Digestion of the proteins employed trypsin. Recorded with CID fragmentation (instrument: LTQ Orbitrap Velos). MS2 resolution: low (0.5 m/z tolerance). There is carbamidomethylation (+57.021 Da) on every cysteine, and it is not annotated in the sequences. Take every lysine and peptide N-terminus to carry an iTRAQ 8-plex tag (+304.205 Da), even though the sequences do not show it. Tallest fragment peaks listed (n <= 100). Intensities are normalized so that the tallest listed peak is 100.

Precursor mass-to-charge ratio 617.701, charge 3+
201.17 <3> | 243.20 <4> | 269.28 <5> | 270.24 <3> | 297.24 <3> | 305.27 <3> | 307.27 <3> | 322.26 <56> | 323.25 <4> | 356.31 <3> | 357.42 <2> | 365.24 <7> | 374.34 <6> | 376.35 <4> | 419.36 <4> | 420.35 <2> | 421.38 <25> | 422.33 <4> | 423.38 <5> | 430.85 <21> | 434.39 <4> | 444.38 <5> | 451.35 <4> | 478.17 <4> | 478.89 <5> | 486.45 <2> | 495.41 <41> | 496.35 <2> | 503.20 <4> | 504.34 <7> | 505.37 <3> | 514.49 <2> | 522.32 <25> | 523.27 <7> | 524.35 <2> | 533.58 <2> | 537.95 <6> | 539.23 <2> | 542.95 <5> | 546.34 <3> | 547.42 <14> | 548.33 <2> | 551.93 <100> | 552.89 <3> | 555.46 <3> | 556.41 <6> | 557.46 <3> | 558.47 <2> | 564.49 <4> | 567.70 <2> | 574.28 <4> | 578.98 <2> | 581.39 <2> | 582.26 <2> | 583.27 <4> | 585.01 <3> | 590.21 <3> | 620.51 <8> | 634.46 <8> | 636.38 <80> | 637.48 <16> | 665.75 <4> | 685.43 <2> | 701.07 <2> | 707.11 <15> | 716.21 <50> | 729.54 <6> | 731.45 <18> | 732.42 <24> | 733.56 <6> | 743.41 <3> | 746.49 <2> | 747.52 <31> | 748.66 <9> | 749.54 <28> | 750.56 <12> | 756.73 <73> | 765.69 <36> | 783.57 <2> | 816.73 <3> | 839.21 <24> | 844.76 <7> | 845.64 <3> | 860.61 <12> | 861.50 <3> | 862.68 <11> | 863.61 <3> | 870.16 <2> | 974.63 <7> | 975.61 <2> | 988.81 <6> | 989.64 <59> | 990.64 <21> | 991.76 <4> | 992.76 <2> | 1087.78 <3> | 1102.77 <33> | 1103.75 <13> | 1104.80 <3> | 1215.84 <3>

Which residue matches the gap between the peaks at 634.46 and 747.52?
The step is 113.06; leucine or isoleucine (L/I) has residue mass 113.08 and matches it.

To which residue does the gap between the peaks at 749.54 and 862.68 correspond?
Measured gap 113.14 versus residue mass 113.08: a match to leucine or isoleucine (L/I).

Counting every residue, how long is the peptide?
Number of residues: 13.

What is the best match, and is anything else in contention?
- ELSILELLNTVFR: confident

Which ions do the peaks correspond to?
305.27 is y2-NH3, 322.26 is y2, 421.38 is y3, 422.33 is y3 isotope, 430.85 is b5 2+, 434.39 is b1, 495.41 is b6 2+, 504.34 is y4-H2O, 522.32 is y4, 523.27 is y4 isotope, 547.42 is b2, 548.33 is b2 isotope, 551.93 is b7 2+, 634.46 is b3, 636.38 is y5, 637.48 is y5 isotope, 707.11 is b10-H2O 2+, 716.21 is b10 2+, 729.54 is b4-H2O, 731.45 is y6-H2O, 732.42 is y6-NH3, 733.56 is y6-NH3 isotope, 747.52 is b4, 748.66 is b4 isotope, 749.54 is y6, 750.56 is y6 isotope, 756.73 is b11-H2O 2+, 765.69 is b11 2+, 839.21 is b12 2+, 860.61 is b5, 861.50 is b5 isotope, 862.68 is y7, 863.61 is y7 isotope, 989.64 is b6, 990.64 is b6 isotope, 1102.77 is b7, 1103.75 is b7 isotope, 1215.84 is b8

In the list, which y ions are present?
y2, y3, y4, y5, y6 and y7.

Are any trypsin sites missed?
None were missed.